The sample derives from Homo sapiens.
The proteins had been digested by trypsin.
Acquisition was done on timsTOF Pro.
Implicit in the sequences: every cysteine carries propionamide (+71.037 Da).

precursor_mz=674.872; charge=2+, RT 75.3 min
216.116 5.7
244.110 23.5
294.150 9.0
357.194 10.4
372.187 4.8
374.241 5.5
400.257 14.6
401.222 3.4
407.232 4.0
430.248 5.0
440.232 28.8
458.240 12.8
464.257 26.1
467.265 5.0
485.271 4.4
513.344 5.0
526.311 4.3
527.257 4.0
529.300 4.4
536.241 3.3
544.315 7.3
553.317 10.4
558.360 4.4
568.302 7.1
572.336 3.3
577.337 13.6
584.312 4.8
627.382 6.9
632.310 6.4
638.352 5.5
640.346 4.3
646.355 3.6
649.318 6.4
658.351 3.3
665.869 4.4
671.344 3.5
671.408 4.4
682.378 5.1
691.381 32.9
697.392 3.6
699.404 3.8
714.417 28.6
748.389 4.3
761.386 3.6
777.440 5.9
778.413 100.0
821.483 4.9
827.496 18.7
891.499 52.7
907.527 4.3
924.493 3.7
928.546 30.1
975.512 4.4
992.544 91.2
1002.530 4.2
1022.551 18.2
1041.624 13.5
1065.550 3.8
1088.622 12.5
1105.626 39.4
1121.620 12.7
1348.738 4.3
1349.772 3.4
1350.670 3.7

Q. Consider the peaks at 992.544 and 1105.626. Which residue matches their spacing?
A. The interval measures 113.082 and matches leucine or isoleucine (L/I), residue mass 113.084.

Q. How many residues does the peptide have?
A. Its length is 12 residues.

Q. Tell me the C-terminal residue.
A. It is lysine (K).

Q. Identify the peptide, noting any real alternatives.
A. GWLTISNIGIM[+15.9949]K
Confidence: 99%

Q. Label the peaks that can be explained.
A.
y2 294.150
y3 407.232
y4 464.257
y5 577.337
y6 691.381
y7 778.413
y8 891.499
y9 992.544
y10 1105.626
y10²⁺ 553.317
y11²⁺ 646.355
b2 244.110
b3 357.194
b4 458.240
b6 658.351
y4-CH4SO 400.257
y6-CH4SO 627.382
y7-CH4SO 714.417
y7-NH3 761.386
y8-CH4SO 827.496
y9-CH4SO 928.546
y9-NH3 975.512
y10-CH4SO 1041.624
y10-H2O²⁺ 544.315
b4-H2O 440.232
b6-H2O 640.346
b9-H2O 924.493
a2 216.116
a4 430.248
prec-H2O²⁺ 665.869
int. SNIG 372.187